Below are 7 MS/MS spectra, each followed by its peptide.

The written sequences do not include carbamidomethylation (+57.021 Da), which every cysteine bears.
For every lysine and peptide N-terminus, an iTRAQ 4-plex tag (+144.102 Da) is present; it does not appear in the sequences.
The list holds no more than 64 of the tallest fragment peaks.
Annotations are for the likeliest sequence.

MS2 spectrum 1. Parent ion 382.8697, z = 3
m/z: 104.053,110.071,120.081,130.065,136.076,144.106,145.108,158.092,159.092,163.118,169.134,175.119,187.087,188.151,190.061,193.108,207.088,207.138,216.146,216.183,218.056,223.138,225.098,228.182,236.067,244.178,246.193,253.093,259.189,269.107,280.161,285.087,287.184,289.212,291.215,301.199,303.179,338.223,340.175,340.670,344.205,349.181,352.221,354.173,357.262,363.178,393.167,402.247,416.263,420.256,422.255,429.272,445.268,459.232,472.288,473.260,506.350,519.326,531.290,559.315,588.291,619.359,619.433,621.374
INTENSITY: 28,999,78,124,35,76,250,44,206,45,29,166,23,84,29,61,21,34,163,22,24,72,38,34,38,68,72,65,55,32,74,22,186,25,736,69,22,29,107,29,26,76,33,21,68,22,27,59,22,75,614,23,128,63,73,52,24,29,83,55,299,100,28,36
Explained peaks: 110.071 immonium H; 291.215 y1; 422.255 y2; 588.291 b4; 145.108 intact tag; 159.092 immonium W; 287.184 b2; 216.146 b1; 445.268 a3; 188.151 a1; 280.161 y3++; 253.093 internal DH; 259.189 a2; 559.315 y3; 473.260 b3; 225.098 internal DH-CO; 269.107 internal HM; 104.053 immonium M; 363.178 b5++; 354.173 b5-H2O++
Proposed sequence: AAWDHMK, 0.99

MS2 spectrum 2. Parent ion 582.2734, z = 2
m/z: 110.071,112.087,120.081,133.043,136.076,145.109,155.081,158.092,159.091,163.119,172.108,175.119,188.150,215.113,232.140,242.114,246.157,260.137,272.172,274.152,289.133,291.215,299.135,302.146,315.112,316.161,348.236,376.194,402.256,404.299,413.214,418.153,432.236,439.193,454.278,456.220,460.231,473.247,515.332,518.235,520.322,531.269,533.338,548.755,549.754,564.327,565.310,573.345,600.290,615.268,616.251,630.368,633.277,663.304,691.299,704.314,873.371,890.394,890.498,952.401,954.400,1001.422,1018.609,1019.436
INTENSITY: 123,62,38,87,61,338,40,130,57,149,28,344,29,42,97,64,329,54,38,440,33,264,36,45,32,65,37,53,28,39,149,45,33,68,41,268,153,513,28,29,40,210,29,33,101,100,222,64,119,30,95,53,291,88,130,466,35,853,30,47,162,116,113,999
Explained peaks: 890.394 y8; 473.247 y5; 704.314 y7; 274.152 b1; 175.119 y1; 145.109 intact tag; 246.157 a1; 633.277 y6; 456.220 y5-NH3; 531.269 b3; 460.231 b2; 158.092 y1-NH3; 691.299 b4; 232.140 y2; 616.251 y6-NH3; 663.304 a4; 133.043 immonium C(cam); 242.114 internal PGS; 112.087 immonium R-NH3; 159.091 immonium W; 376.194 y4; 418.153 internal WAC; 302.146 y3-NH3; 215.113 y2-NH3; 155.081 internal PG; 299.135 internal PGSG; 873.371 y8-NH3; 432.236 a2; 315.112 internal CPG; 615.268 y6-H2O
Proposed sequence: EWACPGSGR, 0.99

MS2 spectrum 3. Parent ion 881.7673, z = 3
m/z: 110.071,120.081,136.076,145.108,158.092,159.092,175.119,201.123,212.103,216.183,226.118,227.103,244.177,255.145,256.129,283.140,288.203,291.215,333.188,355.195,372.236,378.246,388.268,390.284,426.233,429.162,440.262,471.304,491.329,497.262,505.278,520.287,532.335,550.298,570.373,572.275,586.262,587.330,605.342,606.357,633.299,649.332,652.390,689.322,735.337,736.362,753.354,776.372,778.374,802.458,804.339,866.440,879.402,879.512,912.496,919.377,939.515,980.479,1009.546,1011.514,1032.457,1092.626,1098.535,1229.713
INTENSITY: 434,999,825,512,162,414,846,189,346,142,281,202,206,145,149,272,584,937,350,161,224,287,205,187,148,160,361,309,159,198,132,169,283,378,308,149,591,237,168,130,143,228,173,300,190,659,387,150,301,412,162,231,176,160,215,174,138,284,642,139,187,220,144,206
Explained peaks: 120.081 immonium F; 175.119 y1; 136.076 immonium Y; 145.108 intact tag; 753.354 b6; 333.188 y3; 689.322 y7; 980.479 b8; 866.440 b7; 735.337 b6-H2O; 1032.457 y10; 919.377 y9; 158.092 y1-NH3; 804.339 y8
Proposed sequence: SFSESAINYEIIIIDDGSPDGTR, 0.90

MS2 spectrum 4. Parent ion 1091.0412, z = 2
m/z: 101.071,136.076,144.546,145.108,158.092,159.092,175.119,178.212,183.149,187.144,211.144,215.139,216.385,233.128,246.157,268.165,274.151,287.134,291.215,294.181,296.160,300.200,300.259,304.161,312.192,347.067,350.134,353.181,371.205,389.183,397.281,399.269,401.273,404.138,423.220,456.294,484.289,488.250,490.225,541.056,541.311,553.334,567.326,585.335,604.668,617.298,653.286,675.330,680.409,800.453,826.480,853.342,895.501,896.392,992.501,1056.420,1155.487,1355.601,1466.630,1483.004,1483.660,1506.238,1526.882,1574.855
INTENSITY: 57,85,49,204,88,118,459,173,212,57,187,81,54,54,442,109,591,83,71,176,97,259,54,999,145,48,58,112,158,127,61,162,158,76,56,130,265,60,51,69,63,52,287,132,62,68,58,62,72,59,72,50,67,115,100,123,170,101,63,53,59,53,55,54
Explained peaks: 304.161 y2; 274.151 b1; 175.119 y1; 246.157 a1; 567.326 b4-H2O; 484.289 b3; 183.149 internal PL-CO; 145.108 intact tag; 211.144 internal PL; 294.181 internal PLT-H2O; 1155.487 y9; 371.205 b2; 312.192 internal PLT; 585.335 b4; 456.294 a3; 1056.420 y8; 159.092 immonium W; 896.392 y7; 1355.601 y11; 158.092 y1-NH3; 136.076 immonium Y; 287.134 y2-NH3; 215.139 internal LT; 404.138 internal CGW; 826.480 b6; 680.409 b5-H2O; 895.501 b7-H2O; 1466.630 y12-NH3; 1483.660 y12; 653.286 y5; 350.134 internal YAD; 101.071 immonium Q; 187.144 internal LT-CO; 553.334 internal PLTLQ; 490.225 y4
Proposed sequence: EPLTLQSIVCGWYADER, 0.99

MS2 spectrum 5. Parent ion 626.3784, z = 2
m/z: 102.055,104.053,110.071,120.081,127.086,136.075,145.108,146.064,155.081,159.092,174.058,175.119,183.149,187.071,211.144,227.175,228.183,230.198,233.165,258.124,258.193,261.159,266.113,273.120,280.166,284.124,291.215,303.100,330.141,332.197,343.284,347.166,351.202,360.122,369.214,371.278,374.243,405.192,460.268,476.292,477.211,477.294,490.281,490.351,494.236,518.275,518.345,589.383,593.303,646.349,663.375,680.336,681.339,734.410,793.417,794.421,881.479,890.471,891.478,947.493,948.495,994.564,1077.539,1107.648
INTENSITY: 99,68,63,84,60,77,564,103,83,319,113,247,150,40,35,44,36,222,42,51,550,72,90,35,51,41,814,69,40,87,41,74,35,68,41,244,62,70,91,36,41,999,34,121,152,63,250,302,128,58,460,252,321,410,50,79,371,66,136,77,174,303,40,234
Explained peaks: 477.294 y2; 291.215 y1; 145.108 intact tag; 258.193 b1; 663.375 y3; 734.410 y4; 881.479 y5; 159.092 immonium W; 994.564 y6; 589.383 b4; 518.345 b3; 371.278 b2; 230.198 a1; 490.351 a3; 460.268 y2-NH3; 332.197 internal IFA; 120.081 immonium F; 261.159 internal IF; 405.192 internal FAW; 518.275 internal IFAW; 646.349 y3-NH3; 258.124 internal AW; 233.165 internal IF-CO; 343.284 a2
Proposed sequence: IIFAWWK, 0.99

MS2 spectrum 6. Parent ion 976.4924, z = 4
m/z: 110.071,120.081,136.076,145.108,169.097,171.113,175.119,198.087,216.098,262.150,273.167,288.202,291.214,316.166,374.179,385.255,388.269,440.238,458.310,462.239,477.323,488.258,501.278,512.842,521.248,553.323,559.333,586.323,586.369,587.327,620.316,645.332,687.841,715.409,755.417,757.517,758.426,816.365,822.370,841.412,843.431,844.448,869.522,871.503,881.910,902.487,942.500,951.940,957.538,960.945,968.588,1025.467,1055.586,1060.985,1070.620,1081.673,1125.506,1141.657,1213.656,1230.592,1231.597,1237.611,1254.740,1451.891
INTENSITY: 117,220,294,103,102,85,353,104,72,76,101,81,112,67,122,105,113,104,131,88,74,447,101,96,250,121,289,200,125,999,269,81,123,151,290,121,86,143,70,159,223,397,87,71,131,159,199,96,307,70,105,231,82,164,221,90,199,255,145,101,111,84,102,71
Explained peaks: 844.448 y7; 175.119 y1; 957.538 y8; 1141.657 y10; 1025.467 b17++; 1070.620 y9; 1125.506 b19++; 1060.985 b18++; 841.412 b6; 715.409 y6; 881.910 b14++; 458.310 y4; 586.369 y5; 687.841 b11++; 553.323 b4; 110.071 immonium H; 440.238 b3; 145.108 intact tag; 1254.740 y11; 951.940 b16-H2O++; 1237.611 b10; 288.202 y2; 822.370 b21+++; 960.945 b16++
Proposed sequence: SAHLCQPEGIHICDGTEAENTAILALLEEQGLIR, 0.99

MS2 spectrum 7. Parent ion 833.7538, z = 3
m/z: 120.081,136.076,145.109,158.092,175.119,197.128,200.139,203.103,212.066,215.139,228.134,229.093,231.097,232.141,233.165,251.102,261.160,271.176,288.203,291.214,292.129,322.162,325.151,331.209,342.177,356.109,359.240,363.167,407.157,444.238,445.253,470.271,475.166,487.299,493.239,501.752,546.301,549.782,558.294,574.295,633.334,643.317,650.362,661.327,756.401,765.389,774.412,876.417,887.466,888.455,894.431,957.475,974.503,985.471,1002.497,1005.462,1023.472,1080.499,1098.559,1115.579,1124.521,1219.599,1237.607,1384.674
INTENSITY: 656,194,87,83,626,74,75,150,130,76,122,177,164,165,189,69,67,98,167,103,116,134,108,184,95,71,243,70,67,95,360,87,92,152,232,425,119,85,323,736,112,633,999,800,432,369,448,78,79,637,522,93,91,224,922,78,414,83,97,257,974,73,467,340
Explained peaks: 650.362 y5; 1124.521 y9; 1002.497 b8; 661.327 b5; 574.295 b4; 120.081 immonium F; 888.455 b7; 643.317 b5-H2O; 175.119 y1; 894.431 y7; 1237.607 y10; 774.412 b6; 756.401 b6-H2O; 1023.472 y8; 765.389 y6; 445.253 b3; 1384.674 y11; 1115.579 b9; 359.240 y3; 985.471 b8-NH3; 136.076 immonium Y; 233.165 internal LF-CO; 331.209 b2; 229.093 internal NN; 288.203 y2; 232.141 b1; 231.097 internal TE; 487.299 y4; 203.103 internal TE-CO; 228.134 internal LN; 546.301 a4; 292.129 internal YQ; 633.334 y5-NH3; 271.176 y2-NH3; 1098.559 b9-NH3; 342.177 internal LNN; 475.166 internal TEED; 974.503 a8; 145.109 intact tag; 470.271 y4-NH3; 158.092 y1-NH3; 876.417 y7-H2O; 1005.462 y8-H2O; 215.139 internal IT; 200.139 internal LN-CO; 197.128 internal IT-H2O; 1219.599 y10-H2O; 363.167 internal YQA; 261.160 internal LF; 407.157 internal DYQ
Proposed sequence: SVNESLNNLFITEEDYQALR, 0.99

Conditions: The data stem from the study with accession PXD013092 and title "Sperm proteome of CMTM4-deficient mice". Organism(s): Mus musculus. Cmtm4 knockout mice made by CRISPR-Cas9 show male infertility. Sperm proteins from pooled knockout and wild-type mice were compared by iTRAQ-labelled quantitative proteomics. Conditions of this sample: material: sperm; itraq mix: Cmtm4 knockout and wild type. Proteolysis: trypsin. Instrument: Q Exactive.